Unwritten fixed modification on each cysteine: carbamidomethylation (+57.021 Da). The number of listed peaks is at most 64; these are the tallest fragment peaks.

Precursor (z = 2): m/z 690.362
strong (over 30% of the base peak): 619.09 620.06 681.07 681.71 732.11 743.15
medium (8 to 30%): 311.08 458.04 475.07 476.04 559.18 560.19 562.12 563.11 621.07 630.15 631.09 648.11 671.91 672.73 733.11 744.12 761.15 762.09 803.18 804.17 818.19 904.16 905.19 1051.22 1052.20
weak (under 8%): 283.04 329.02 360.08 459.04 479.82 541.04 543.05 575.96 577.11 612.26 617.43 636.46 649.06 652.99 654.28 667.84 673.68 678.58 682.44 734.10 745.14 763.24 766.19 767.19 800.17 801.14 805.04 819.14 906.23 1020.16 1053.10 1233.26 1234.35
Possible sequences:
#1 AGTVFTALGSDGGVK (near certain, 99%)
PTMs: none
Molecular formula: C60H98N16O21
Theoretical neutral mass: 1378.7092 Da
Residues whose order the peaks leave open: A1-V4, G12-K15
Ion assignments: [(311.08, "b4-H2O"), (329.02, "b4"), (360.08, "y4"), (458.04, "b5-H2O or y5-NH3"), (475.07, "y5"), (476.04, "b5"), (559.18, "b6-H2O"), (562.12, "y6"), (563.11, "y6 isotope"), (577.11, "b6"), (619.09, "y7"), (620.06, "y7 isotope"), (630.15, "b7-H2O"), (631.09, "b7-H2O isotope"), (648.11, "b7"), (649.06, "b7 isotope"), (681.07, "precursor-H2O++"), (732.11, "y8"), (733.11, "y8 isotope"), (743.15, "b8-H2O"), (744.12, "b8-H2O isotope"), (761.15, "b8"), (762.09, "b8 isotope"), (800.17, "b9-H2O"), (803.18, "y9"), (804.17, "y9 isotope"), (818.19, "b9"), (819.14, "b9 isotope"), (904.16, "y10"), (1020.16, "b11"), (1051.22, "y11")]

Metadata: Peptides were generated by digestion with trypsin. The technique used to fragment the peptides was CID. The fragment scans are low resolution (about ±0.5 m/z).